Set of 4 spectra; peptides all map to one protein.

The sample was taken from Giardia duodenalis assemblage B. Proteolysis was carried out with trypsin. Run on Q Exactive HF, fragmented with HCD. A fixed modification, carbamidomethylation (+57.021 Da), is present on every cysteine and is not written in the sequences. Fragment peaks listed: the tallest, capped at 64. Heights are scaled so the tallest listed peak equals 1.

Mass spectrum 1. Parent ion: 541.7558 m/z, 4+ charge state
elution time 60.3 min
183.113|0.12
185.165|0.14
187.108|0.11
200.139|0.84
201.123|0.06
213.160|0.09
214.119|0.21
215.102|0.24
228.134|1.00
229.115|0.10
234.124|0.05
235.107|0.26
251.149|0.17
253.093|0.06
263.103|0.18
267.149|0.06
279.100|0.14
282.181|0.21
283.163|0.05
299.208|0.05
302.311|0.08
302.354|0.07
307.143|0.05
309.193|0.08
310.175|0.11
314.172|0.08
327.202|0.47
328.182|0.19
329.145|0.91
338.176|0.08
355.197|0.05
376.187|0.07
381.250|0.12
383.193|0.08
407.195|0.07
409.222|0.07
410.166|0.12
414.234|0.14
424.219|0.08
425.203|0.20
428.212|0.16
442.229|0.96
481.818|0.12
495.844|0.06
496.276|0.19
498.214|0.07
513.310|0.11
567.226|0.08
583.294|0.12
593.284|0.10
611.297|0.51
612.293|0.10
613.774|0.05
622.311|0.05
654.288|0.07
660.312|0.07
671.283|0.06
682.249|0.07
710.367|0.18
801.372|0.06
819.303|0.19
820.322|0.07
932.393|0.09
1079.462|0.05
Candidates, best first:
#1 LHSAMAVLDFFLHDCKME (near certain, 99%)
Identified fragments:
m/z 251.149: b2
m/z 279.100: y2
m/z 338.176: b3
m/z 407.195: y3
m/z 409.222: b4
m/z 410.166: y6++
m/z 567.226: y4
m/z 593.284: b6-H2O
m/z 611.297: b6
m/z 613.774: y9++
m/z 671.283: y10++
m/z 682.249: y5
m/z 710.367: b7
m/z 819.303: y6
m/z 932.393: y7
m/z 1079.462: y8

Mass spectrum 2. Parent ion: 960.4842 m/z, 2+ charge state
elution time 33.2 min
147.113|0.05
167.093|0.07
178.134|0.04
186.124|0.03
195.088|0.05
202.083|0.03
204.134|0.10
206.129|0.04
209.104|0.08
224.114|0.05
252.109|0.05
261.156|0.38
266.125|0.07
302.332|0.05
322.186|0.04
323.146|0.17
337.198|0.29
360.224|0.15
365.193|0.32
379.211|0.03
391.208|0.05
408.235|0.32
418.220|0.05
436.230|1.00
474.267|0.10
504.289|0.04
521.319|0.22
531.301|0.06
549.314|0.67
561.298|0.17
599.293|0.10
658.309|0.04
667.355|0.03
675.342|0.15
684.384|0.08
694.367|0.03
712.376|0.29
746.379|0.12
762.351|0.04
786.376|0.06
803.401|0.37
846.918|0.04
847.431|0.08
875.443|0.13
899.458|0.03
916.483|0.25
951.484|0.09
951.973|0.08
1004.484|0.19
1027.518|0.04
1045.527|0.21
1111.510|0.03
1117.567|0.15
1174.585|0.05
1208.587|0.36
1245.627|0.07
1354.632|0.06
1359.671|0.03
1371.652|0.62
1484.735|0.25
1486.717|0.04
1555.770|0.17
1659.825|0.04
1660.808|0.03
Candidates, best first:
#1 LGGHAIYYELGANSNVGGK (near certain, 99%)
Identified fragments:
m/z 147.113: y1
m/z 167.093: internal GH-CO
m/z 186.124: y2-H2O
m/z 195.088: internal GH
m/z 202.083: internal NS
m/z 204.134: y2
m/z 209.104: internal HA
m/z 252.109: internal GGH
m/z 261.156: y3
m/z 266.125: internal GHA
m/z 322.186: internal HAI
m/z 323.146: internal GGHA
m/z 337.198: a4
m/z 360.224: y4
m/z 365.193: b4
m/z 379.211: internal GHAI
m/z 408.235: a5
m/z 418.220: b5-H2O
m/z 436.230: b5
m/z 474.267: y5
m/z 521.319: a6
m/z 531.301: b6-H2O
m/z 549.314: b6
m/z 561.298: y6
m/z 658.309: y7-NH3
m/z 675.342: y7
m/z 684.384: a7
m/z 694.367: b7-H2O
m/z 712.376: b7
m/z 746.379: y8
m/z 786.376: y9-NH3
m/z 803.401: y9
m/z 846.918: y16++
m/z 875.443: b8
m/z 899.458: y10-NH3
m/z 916.483: y10
m/z 951.484: parent-H2O++
m/z 951.973: parent-NH3++
m/z 1004.484: b9
m/z 1027.518: y11-H2O
m/z 1045.527: y11
m/z 1117.567: b10
m/z 1174.585: b11
m/z 1208.587: y12
m/z 1245.627: b12
m/z 1354.632: y13-NH3
m/z 1359.671: b13
m/z 1371.652: y13
m/z 1484.735: y14
m/z 1555.770: y15
m/z 1659.825: b16

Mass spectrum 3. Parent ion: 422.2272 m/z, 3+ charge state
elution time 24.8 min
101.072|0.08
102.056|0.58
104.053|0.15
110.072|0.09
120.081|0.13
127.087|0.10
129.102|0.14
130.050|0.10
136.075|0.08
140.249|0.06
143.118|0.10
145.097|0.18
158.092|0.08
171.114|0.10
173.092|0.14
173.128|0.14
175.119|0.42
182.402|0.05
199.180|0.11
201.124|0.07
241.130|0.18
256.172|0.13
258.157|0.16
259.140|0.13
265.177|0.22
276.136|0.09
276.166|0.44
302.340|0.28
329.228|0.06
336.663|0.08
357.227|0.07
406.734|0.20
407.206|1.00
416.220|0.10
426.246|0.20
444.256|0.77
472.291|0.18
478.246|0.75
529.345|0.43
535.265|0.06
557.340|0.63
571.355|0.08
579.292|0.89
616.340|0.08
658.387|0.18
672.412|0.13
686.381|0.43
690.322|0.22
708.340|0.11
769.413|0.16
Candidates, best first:
#1 TRVSLETAMTR (near certain, 99%)
Identified fragments:
m/z 102.056: imm. E
m/z 104.053: imm. M
m/z 145.097: internal TA-CO
m/z 158.092: y1-NH3
m/z 173.092: internal TA
m/z 173.128: internal SL-CO
m/z 175.119: y1
m/z 201.124: internal SL
m/z 241.130: b2-NH3
m/z 258.157: b2
m/z 259.140: y2-NH3
m/z 276.166: y2
m/z 329.228: a3
m/z 357.227: b3
m/z 407.206: y3
m/z 416.220: parent-H2O+++
m/z 426.246: b4-H2O
m/z 444.256: b4
m/z 478.246: y4
m/z 529.345: a5
m/z 557.340: b5
m/z 579.292: y5
m/z 658.387: a6
m/z 686.381: b6
m/z 690.322: y6-H2O
m/z 708.340: y6
m/z 769.413: b7-H2O

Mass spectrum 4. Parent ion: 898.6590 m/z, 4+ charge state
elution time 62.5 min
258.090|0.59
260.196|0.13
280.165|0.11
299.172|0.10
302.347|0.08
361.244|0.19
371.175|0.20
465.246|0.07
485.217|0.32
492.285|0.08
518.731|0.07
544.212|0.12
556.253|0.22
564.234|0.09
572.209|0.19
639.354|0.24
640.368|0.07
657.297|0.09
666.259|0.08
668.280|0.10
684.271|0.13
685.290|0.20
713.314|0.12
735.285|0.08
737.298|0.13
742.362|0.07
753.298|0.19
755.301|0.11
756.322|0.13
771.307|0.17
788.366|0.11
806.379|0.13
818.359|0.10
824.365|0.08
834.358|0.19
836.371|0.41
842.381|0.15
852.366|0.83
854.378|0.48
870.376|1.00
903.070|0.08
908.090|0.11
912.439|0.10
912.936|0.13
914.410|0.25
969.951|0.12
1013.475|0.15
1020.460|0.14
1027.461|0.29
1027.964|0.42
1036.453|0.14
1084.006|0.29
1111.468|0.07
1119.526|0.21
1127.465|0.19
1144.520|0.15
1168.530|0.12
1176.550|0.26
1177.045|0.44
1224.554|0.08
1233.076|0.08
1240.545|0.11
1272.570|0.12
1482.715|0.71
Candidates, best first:
#1 EM(+15.99)AQHASVPCINALDDFGHPLQMVCDFMTIK (near certain, 98%)
Identified fragments:
m/z 258.090: internal PC
m/z 260.196: y2
m/z 299.172: internal INA
m/z 361.244: y3
m/z 371.175: internal PCI
m/z 485.217: internal PCIN
m/z 492.285: y4
m/z 556.253: internal PCINA
m/z 564.234: b10++
m/z 639.354: y5
m/z 666.259: b6-H2O
m/z 684.271: b6
m/z 713.314: b13++
m/z 753.298: b7-H2O
m/z 771.307: b7
m/z 806.379: b8-CH4SO
m/z 818.359: b15-H2O++
m/z 842.381: a8
m/z 852.366: b8-H2O
m/z 870.376: b8
m/z 908.090: y23+++
m/z 912.439: y15++
m/z 912.936: y15++ M+1
m/z 914.410: y7
m/z 969.951: y16++
m/z 1013.475: y8
m/z 1027.461: y17++
m/z 1027.964: y17++ M+1
m/z 1084.006: y18++
m/z 1111.468: b29+++
m/z 1119.526: y19++
m/z 1127.465: b10
m/z 1144.520: y9
m/z 1176.550: y20++
m/z 1177.045: y20++ M+1
m/z 1224.554: b22++
m/z 1233.076: y21++
m/z 1240.545: b11
m/z 1272.570: y10
m/z 1482.715: y12

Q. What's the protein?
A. ornithine carbamoyltransferase (QR46_4600, A0A132NMX2).

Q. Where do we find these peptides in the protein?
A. TRVSLETAMTR (75-85), LGGHAIYYELGANSNVGGK (86-104), EMAQHASVPCINALDDFGHPLQMVCDFMTIK (133-163), LHSAMAVLDFFLHDCKME (328-345).

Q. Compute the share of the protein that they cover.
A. Covered residues: 79/345 (23%).